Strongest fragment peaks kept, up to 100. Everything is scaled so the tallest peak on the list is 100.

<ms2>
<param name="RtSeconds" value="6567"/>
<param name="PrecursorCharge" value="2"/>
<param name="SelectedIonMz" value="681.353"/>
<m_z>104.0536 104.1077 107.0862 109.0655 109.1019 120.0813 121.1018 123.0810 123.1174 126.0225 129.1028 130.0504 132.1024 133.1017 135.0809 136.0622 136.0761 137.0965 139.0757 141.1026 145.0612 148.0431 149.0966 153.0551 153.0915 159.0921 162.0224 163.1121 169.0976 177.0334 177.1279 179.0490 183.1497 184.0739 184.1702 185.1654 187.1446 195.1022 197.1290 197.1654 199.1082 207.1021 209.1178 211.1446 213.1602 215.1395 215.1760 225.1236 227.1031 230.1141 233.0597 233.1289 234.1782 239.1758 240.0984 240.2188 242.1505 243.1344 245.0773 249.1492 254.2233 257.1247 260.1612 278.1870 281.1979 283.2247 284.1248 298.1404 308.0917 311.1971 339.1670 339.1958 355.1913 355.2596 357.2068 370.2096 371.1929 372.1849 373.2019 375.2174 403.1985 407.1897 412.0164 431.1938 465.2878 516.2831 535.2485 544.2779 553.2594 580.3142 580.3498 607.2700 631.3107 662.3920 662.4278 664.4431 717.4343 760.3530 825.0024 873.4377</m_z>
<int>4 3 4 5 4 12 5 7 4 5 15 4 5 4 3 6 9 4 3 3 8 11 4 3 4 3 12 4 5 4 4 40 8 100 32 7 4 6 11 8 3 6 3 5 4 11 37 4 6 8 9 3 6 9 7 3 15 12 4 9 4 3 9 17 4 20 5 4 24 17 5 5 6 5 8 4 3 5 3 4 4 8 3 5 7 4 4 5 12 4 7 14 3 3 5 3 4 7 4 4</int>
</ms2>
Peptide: PEGFLSELTQQL
How sure: fairly confident, 90%
Alternatives: nothing close
Modifications: none
Chemical formula: C61H96N14O21
Monoisotopic mass: 1360.6874 Da
Matched intensity: 13%
Bond coverage: 9 of 11
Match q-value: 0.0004
Organism: Mus musculus
Measured neutral mass: 1360.691 Da
Fragment ions: 242.15 y2-H2O, 243.13 y2-NH3, 120.08 immonium F, 260.16 y2, 760.35 b7, 227.10 b2, 132.10 y1, 544.28 b5, 431.19 b4, 284.12 b3, 370.21 y3-H2O, 873.44 b8, 403.20 a4, 516.28 a5, 371.19 y3-NH3, 199.11 a2, 631.31 b6

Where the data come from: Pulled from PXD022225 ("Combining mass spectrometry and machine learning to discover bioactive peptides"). The sample derives from Mus musculus. Data were acquired on peptides that had not been treated with a protease. Note that fragmentation was by HCD.